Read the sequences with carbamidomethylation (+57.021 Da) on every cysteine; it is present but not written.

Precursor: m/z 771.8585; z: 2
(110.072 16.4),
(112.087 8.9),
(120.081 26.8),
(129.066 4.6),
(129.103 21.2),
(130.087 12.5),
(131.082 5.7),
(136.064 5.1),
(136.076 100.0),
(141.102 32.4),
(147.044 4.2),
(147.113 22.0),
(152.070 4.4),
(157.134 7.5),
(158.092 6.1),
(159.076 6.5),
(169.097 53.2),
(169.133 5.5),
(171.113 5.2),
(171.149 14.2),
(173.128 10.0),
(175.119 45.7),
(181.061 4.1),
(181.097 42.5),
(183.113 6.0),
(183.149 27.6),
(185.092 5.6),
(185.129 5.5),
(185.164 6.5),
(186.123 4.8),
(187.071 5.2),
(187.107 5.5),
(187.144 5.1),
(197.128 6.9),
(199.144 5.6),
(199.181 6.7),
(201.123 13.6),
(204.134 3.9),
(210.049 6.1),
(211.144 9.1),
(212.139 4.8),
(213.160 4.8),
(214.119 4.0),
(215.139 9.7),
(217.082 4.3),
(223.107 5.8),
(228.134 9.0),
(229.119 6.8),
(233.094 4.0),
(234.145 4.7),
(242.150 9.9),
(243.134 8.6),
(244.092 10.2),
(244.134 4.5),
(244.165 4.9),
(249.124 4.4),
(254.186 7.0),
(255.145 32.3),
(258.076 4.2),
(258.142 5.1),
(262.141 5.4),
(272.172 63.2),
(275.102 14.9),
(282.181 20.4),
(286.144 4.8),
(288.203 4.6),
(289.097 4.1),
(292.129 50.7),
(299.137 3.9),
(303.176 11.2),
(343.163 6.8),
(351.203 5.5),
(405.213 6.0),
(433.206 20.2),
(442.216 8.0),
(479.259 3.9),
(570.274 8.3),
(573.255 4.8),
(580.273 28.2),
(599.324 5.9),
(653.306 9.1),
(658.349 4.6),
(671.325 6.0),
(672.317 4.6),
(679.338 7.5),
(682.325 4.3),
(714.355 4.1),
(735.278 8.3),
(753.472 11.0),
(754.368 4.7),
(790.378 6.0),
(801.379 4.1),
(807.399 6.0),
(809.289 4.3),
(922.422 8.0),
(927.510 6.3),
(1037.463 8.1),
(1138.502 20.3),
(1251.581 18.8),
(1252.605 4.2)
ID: YQLTDDQVFGNDK
ID confidence: secure
Modifications: none
Molecular formula: C67H99N17O25
Monoisotopic mass: 1541.6998 Da
Precursor mass error: +1.7 ppm
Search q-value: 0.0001
Order not fixed by the main ion series: Y1-Q2, G10-N11
Fragment annotation: {"immonium F": 120.081, "y1-H2O+": 129.103, "y1-NH3+": 130.087, "immonium Y": 136.076, "y1+": 147.113, "y2+": 262.141, "b2-NH3+": 275.102, "b2+": 292.129, "int. DQV": 343.163, "b3+": 405.213, "y4+": 433.206, "y5+": 580.273, "y6+": 679.338, "y7-NH3+": 790.378, "y7+": 807.399, "y8+": 922.422, "y9+": 1037.463, "y10+": 1138.502, "y11+": 1251.581}

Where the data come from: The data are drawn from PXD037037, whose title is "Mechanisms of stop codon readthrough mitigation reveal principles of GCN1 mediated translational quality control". Species in the dataset: Caenorhabditis elegans and Homo sapiens. Proteins were digested with trypsin. How were the spectra acquired? On Q Exactive HF, using HCD.